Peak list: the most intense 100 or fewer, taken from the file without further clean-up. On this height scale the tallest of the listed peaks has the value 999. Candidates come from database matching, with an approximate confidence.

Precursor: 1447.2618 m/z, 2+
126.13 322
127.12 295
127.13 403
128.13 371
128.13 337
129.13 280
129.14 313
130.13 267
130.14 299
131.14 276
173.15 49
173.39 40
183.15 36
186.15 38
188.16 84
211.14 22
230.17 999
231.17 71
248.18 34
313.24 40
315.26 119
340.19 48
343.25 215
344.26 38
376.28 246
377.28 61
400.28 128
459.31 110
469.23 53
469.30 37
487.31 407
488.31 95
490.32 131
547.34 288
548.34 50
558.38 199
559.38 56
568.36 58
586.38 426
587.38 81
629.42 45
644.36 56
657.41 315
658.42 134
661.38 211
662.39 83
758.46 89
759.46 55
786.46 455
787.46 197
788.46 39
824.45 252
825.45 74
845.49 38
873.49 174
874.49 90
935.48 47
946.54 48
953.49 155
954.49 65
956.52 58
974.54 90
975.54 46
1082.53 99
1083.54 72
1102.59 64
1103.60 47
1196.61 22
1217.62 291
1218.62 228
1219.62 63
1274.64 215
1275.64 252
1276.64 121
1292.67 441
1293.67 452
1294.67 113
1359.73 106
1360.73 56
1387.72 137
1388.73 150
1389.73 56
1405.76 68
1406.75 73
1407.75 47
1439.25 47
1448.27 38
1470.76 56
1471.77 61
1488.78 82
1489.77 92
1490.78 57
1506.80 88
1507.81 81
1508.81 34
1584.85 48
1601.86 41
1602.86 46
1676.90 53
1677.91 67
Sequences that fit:
* [TMT6plex]-LGSVAESTQDGITLPLEEYNGNK[TMT6plex], confident
Molecular formula: C120[13C]8H207N29[15N]2O44; Mass error: -1.1 ppm; Backbone bonds with an ion: 21 of 22; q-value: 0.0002; Order taken from the database: P15-L16
Identified fragments:
ion	m/z
y(1) +K[TMT6plex]	376.28
y(2) +N	490.32
y(3) +G	547.34
y(4) +N	661.38
y(5) +Y	824.45
y(6) +E	953.49
y(7) +E	1082.53
y(9) +PL	1292.67
y(10) +L	1405.76
y(11) +T	1506.80
y(13) +GI	1676.90
b(1) +[TMT6plex]-L	343.25
b(2) +G	400.28
b(3) +S	487.31
b(4) +V	586.38
b(5) +A	657.41
b(6) +E	786.46
b(7) +S	873.49
b(8) +T	974.54
b(9) +Q	1102.59
b(10) +D	1217.62
b(11) +G	1274.64
b(12) +I	1387.72
b(13) +T	1488.78
b(14) +L	1601.86
y(4)-NH3	644.36
y(6)-H2O	935.48
y(9)-NH3	1275.64
y(10)-NH3	1388.73
y(11)-NH3	1489.77
y(12)-NH3	1602.86
b(3)-H2O	469.30
b(4)-H2O	568.36
b(8)-H2O	956.52
b(13)-H2O	1470.76
a(1)	315.26
a(3)	459.31
a(4)	558.38
a(5)	629.42
a(6)	758.46
a(7)	845.49
a(8)	946.54
a(12)	1359.73
int. LP-CO	183.15
int. LP	211.14
int. PLE	340.19
int. PLEE	469.23
cleaved tag	230.17
reporter	126.13
reporter	127.12
reporter	127.13
reporter	128.13
reporter	128.13
reporter	129.13
reporter	129.14
reporter	130.13
reporter	130.14
reporter	131.14
cleaved tag isotope	231.17
b(1) isotope	344.26
y(1) isotope	377.28
b(3) isotope	488.31
y(3) isotope	548.34
a(4) isotope	559.38
b(4) isotope	587.38
b(5) isotope	658.42
y(4) isotope	662.39
a(6) isotope	759.46
b(6) isotope	787.46
b(6) 2nd isotope	788.46
y(5) isotope	825.45
b(7) isotope	874.49
y(6) isotope	954.49
b(8) isotope	975.54
y(7) isotope	1083.54
b(9) isotope	1103.60
b(10) isotope	1218.62
b(10) 2nd isotope	1219.62
y(9)-NH3 isotope	1276.64
y(9) isotope	1293.67
y(9) 2nd isotope	1294.67
a(12) isotope	1360.73
y(10)-NH3 isotope	1389.73
y(10) isotope	1406.75
y(10) 2nd isotope	1407.75
b(13)-H2O isotope	1471.77
y(11)-NH3 isotope	1490.78
y(11) isotope	1507.81
y(11) 2nd isotope	1508.81
y(13) isotope	1677.91

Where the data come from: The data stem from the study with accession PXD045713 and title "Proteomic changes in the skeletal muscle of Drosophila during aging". This sample is of Drosophila melanogaster origin. Recorded for this sample: run type: fraction series; strain: w1118; material: thorax (skeletal muscle), male; mixed conditions: age 1 week and 8 weeks; fraction: 15. Cleavage enzyme: trypsin. The instrument was Orbitrap Fusion, and the fragmentation method was HCD.